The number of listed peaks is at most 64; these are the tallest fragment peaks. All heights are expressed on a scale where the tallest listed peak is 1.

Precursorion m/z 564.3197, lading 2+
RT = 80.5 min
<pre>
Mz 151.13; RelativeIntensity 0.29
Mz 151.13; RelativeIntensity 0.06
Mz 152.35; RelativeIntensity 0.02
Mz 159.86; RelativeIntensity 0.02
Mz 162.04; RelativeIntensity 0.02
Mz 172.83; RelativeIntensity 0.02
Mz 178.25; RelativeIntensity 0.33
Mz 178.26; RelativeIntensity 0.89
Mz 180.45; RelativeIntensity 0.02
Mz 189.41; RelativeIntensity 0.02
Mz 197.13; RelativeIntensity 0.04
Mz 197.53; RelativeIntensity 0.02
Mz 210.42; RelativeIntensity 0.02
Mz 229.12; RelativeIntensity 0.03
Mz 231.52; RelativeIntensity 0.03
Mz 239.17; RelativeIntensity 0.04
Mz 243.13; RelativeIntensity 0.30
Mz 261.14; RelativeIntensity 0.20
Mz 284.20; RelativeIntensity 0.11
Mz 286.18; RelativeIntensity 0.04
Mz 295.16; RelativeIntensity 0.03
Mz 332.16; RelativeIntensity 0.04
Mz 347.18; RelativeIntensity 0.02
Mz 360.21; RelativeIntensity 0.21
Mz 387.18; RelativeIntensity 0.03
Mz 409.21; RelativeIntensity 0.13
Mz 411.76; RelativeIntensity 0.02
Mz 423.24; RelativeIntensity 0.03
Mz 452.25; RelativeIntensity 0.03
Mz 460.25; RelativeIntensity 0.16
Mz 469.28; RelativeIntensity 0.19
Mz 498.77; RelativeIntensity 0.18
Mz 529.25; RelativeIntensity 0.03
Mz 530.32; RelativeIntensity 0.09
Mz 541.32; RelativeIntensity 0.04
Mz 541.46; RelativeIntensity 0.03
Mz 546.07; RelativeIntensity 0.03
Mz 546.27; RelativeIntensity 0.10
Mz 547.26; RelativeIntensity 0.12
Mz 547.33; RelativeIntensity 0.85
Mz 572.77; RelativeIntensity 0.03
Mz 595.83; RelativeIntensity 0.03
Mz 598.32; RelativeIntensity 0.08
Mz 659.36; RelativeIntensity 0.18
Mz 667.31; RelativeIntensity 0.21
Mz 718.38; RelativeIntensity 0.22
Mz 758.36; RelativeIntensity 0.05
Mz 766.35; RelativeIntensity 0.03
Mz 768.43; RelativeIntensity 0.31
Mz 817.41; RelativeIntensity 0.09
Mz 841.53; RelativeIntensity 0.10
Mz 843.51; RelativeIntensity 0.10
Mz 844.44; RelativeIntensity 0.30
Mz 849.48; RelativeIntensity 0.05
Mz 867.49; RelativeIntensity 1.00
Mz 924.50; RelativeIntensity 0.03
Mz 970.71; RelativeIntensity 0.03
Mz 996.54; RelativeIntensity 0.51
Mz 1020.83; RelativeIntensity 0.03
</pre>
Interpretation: GLLGQEGLVEI
ID confidence: very high, 99%
Modified residues: none; Precursor mass error: +1.3 ppm; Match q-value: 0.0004; Organism: Homo sapiens
Peak identities: 229.12 [int. VE], 243.13 [y2-18], 261.14 [y2], 284.20 [b3], 360.21 [y3], 452.25 [b5-17], 469.28 [b5], 530.32 [y5], 598.32 [b6], 659.36 [y6], 768.43 [b8], 844.44 [y8], 849.48 [b9-18], 867.49 [b9], 996.54 [b10]

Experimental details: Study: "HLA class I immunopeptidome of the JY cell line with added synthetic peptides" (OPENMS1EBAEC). The sample was sourced from Homo sapiens. Conditions of this sample: strain: JY cell line. Digestion protocol: none (no protease). Fragmentation was carried out by CID.